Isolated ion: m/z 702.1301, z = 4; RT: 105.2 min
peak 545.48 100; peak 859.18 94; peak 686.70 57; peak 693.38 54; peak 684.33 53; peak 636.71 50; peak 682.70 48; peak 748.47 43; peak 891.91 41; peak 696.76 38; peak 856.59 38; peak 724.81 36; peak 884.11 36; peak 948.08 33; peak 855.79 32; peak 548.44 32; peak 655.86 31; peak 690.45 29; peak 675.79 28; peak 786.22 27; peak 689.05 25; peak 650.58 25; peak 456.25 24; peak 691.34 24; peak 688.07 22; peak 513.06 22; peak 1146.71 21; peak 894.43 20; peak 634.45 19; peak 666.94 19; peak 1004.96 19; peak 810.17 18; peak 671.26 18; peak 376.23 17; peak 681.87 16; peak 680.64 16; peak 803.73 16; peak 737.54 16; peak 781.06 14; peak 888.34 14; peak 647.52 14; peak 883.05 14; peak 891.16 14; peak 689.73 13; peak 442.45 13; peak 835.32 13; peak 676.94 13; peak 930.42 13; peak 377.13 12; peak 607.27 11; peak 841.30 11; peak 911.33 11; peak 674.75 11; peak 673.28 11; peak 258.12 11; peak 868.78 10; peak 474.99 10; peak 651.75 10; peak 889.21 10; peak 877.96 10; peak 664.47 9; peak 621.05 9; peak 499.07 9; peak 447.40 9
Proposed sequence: (+229.16)-REPWLLASQYQDAIRDALFQR, firm
Mods: a TMT 6/10/11-plex tag on the N-terminus
Molecular formula: C124[13C]4H198N35[15N]O35
Monoisotopic mass: 2804.4925 Da
Precursor mass error: -0.4 ppm
Share of listed intensity explained: 43%
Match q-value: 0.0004
Taxon: Mus musculus
Neutral mass: 2804.491 Da
Residues the ladder does not order: R1-E2, P3-W4, S8-Q9, Q11-D12, A13-R15, A17-F19, Q20-R21
Labelled peaks: y9²⁺ or y4-H2O (545.48) | b12²⁺ (859.18) | b15³⁺ (686.70) | y12²⁺ (748.47) | y15²⁺ (891.91) | b16³⁺ (724.81) | y16²⁺ (948.08) | y14²⁺ (855.79) | b7²⁺ (548.44) | b9²⁺ (655.86) | b5²⁺ (456.25) | b6²⁺ (513.06) | b13²⁺ or b5-NH3 (894.43) | y5 (634.45) | y11²⁺ (666.94) | y17²⁺ (1004.96) | b10²⁺ (737.54) | b19³⁺ (835.32) | b5 (911.33) | b2²⁺ (258.12)

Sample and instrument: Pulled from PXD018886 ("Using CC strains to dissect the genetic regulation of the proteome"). Species: Mus musculus. Experimental condition: material: liver; strain: Collaborative Cross inbred strains (mixed); mixed: 10 Collaborative Cross mice of both sexes plus pooled reference channel. Proteins were subjected to digestion with trypsin. Instrument and fragmentation method: Orbitrap Fusion Lumos, CID. MS2 resolution: low (0.5 m/z tolerance).